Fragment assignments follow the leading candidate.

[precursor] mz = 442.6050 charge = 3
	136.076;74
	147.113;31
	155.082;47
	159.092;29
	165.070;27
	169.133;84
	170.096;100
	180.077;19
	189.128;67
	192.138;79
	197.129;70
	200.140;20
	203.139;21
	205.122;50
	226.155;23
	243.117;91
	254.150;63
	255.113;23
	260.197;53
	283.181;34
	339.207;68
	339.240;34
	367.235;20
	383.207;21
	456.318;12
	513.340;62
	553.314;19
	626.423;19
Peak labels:
| m/z | ion |
|---|---|
| 147.113 | y1+ |
| 159.092 | imm. W |
| 169.133 | a2+ |
| 197.129 | b2+ |
| 254.150 | int GPV |
| 260.197 | y2+ |
| 367.235 | int LGPV |
| 383.207 | b3+ |
| 456.318 | y4+ |
| 513.340 | y5+ |
| 553.314 | b5+ |
| 626.423 | y6+ |
What it could be: {"PVWLGFLGPVIK": "99%"}
Modified residues: none
Elemental formula: C68H104N14O13
Theoretical neutral mass: 1324.7907 Da
Cleavages seen: 8 of 11
Neutral mass: 1324.793 Da

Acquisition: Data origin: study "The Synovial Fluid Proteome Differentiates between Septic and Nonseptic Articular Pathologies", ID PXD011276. Species sampled: Equus caballus. Sample conditions: material: synovial fluid; health: osteoarthritis; extract: ProteoMiner low-abundance protein enrichment, on-bead tryptic digest. Digest: trypsin. Source instrument: Q Exactive.